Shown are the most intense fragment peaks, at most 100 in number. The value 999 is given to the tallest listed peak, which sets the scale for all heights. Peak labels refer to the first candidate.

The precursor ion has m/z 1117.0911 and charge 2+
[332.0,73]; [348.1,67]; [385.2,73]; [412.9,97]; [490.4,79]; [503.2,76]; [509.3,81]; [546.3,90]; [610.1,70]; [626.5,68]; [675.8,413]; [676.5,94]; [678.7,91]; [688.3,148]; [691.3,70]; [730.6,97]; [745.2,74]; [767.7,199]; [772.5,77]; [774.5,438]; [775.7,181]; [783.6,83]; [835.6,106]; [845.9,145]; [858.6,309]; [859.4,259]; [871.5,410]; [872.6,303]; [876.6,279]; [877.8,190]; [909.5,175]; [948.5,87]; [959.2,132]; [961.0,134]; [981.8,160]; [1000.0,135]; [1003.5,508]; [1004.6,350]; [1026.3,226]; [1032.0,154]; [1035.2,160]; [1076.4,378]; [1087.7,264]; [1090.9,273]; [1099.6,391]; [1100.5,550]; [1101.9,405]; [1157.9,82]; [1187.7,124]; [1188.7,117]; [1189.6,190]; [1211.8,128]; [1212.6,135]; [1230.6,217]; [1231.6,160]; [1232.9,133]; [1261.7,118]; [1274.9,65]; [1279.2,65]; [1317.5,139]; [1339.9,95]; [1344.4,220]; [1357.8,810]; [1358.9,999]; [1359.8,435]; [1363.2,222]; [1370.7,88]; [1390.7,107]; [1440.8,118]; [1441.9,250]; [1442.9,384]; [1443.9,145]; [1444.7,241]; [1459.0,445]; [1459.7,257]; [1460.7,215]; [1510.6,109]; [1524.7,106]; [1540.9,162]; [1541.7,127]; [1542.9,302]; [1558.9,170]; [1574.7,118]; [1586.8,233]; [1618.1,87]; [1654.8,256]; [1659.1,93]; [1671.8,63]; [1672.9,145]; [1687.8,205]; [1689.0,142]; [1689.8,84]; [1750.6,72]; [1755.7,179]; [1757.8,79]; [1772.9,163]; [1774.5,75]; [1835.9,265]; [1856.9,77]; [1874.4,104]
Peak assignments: {"774.5": "y8", "1003.5": "y11 +SAA", "1189.6": "y13 +SV", "1230.6": "b12", "1317.5": "b13 +S", "1459.7": "b15 +AA", "1558.9": "b16 +V", "1672.9": "b18 +GG", "1212.6": "b12-18", "1370.7": "b14-18", "1540.9": "b16-18", "1654.8": "b18-18", "775.7": "y8+i", "1004.6": "y11+i", "1231.6": "b12+i", "1460.7": "b15+i"}
Top hit: ADIVMTQTPSSVSAAVGGTVTIK
How sure: 90%
Close rivals: none close
Modifications: none
Chemical formula: C95H165N25O34S
Calculated mass: 2232.1671 Da
Precursor error: +0.2 ppm
Intensity explained: 19%
Backbone bonds with an ion: 6 of 22
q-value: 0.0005
Neutral mass: 2232.168 Da

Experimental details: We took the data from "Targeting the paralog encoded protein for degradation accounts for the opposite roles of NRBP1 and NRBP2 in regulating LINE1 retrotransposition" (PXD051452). The sample under study is from Homo sapiens. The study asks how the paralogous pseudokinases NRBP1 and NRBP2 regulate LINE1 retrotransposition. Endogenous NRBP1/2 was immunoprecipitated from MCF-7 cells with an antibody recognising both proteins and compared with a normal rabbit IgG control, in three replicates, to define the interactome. Recorded for this sample: strain: MCF-7; material: cells; extract: immunoprecipitate, in-gel trypsin digest. Protein cleavage by trypsin. The fragment scans are low resolution (about ±0.5 m/z).